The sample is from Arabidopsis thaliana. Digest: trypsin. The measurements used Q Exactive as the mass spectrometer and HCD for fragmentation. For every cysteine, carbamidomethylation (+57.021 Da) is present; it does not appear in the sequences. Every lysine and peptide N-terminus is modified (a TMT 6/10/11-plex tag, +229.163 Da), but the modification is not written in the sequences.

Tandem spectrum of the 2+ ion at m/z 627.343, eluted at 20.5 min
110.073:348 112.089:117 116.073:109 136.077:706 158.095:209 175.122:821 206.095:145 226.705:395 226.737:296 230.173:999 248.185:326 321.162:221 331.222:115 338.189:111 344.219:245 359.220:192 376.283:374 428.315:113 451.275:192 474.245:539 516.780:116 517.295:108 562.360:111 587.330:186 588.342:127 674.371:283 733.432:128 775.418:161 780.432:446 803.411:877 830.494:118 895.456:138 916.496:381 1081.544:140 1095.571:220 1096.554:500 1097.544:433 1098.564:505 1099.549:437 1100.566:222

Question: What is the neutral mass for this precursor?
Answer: The calculation (m/z − 1.00728) × 2 returns 1252.671 Da.

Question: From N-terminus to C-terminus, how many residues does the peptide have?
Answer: Length: 8 residues.

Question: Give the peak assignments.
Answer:
230.173	cleaved tag
803.411	b5+
175.122	y1+
136.077	imm. Y
474.245	b2+
780.432	y6+
916.496	b6+
674.371	b4+
321.162	y2-NH3+
158.095	y1-NH3+
451.275	y3+
359.220	b1+
587.330	b3+
775.418	a5+
895.456	y7+
588.342	b3+ iso1
112.089	imm. R-NH3
331.222	a1+
338.189	y2+

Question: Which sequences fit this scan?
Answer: EDLSELYR (0.99)

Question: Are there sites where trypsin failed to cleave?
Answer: No, none.

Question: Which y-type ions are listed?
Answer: y1, y2, y3, y6 and y7.

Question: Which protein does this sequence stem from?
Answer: Ribosome assembly factor mrt4 (RDP1, Q94AK8), residues 219 to 226 (not unique: other genes encoding it, 1).